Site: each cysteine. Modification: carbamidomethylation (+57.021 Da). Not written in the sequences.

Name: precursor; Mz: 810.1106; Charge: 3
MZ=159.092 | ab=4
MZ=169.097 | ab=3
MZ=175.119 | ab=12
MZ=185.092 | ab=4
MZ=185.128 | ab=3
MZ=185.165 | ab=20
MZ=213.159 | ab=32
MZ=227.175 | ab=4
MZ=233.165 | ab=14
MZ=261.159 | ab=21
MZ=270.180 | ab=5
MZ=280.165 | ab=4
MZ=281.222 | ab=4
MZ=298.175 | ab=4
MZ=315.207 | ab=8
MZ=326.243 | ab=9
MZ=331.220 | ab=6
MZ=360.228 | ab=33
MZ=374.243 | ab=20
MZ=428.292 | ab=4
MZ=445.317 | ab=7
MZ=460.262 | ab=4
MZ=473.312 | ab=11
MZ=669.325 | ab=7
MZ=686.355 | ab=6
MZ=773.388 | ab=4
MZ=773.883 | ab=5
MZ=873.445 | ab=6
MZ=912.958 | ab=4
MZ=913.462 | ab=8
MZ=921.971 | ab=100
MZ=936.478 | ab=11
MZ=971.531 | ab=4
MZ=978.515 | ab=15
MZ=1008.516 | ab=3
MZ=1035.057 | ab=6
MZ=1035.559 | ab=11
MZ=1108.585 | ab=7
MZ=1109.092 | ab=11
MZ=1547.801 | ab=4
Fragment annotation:
175.119	y1
331.220	y2
460.262	y3
686.355	y5
773.388	y13^2
873.445	y15^2
921.971	y16^2
978.515	y17^2
1035.057	y18^2
1108.585	y19^2
213.159	b2
360.228	b3
473.312	b4
669.325	y5-17
913.462	y7-17
912.958	y16-18^2
185.165	a2
445.317	a4
185.092	int PS
185.128	int LA
227.175	int LL
233.165	int LF-28
261.159	int LF
280.165	int LPS-18
298.175	int LPS
374.243	int LFL
773.883	y13^2 13C
1035.559	y18^2 13C
1109.092	y19^2 13C
Best hit: VLFLLPSLANTTVEMIPEERR, secure, 99%
PTMs: none
Formula: C109H182N28O32S
Theoretical neutral mass: 2427.3196 Da
Matched intensity: 87%
Backbone bonds with an ion: 10 of 20
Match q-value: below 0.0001
From protein: Transcriptional regulator, GntR family (gntR, Q5LUA6)
Position in protein: 235-255

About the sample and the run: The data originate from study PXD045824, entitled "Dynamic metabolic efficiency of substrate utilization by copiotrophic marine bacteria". Organisms in this study: Alteromonas macleodii and Ruegeria pomeroyi DSS-3. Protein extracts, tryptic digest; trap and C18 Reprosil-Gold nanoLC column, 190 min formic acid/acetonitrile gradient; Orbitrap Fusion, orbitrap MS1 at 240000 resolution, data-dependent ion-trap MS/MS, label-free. Sample conditions: strain: DSS-3; material: cells; medium: glucose + acetate. Enzyme: trypsin. Acquired on Orbitrap Fusion.